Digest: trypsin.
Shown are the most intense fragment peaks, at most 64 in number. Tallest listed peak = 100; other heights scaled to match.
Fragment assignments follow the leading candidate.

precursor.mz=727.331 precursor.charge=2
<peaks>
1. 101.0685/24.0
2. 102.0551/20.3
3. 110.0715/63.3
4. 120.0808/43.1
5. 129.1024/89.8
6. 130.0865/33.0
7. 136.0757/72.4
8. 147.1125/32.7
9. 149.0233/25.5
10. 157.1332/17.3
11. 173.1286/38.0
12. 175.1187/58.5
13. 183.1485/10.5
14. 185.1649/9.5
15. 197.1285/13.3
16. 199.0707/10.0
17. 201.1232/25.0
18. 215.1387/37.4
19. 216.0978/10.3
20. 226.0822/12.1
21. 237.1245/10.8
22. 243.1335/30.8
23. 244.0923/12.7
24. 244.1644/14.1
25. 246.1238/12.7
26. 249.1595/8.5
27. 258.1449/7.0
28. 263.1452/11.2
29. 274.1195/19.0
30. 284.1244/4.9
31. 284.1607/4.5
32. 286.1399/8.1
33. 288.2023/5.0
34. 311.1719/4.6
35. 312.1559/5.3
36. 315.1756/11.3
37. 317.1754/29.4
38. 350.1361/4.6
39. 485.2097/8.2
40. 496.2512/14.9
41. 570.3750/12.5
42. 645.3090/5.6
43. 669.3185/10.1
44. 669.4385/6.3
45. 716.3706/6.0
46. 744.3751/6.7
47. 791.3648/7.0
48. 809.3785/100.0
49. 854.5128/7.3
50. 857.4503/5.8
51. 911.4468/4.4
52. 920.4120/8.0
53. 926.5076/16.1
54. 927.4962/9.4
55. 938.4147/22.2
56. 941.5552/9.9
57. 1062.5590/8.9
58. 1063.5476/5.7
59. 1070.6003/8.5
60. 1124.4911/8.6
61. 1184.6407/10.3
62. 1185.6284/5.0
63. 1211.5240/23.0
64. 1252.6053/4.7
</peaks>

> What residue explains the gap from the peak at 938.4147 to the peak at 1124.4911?
Delta = 186.0764; match: tryptophan (W) (residue mass 186.0793).

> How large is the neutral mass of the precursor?
1452.647 Da, the result of (m/z minus 1.00728) times 2.

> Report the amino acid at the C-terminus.
The residue is arginine (R).

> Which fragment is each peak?
y7 809.3785; Imm-Y 136.0757; y1 175.1187; a2 215.1387; b2 243.1335; y10 1211.5240; y8 938.4147; Imm-E 102.0551; y4 496.2512; y3-H2O 315.1756; y9 1124.4911; y8-H2O 920.4120; y7-H2O 791.3648; b3-H2O 312.1559

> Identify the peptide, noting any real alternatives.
{"IESWEPSEYSAR": "very high"}

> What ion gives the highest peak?
The peak at m/z 809.3785 belongs to y7, i.e. the last 7 residues (PSEYSAR), charge 1+.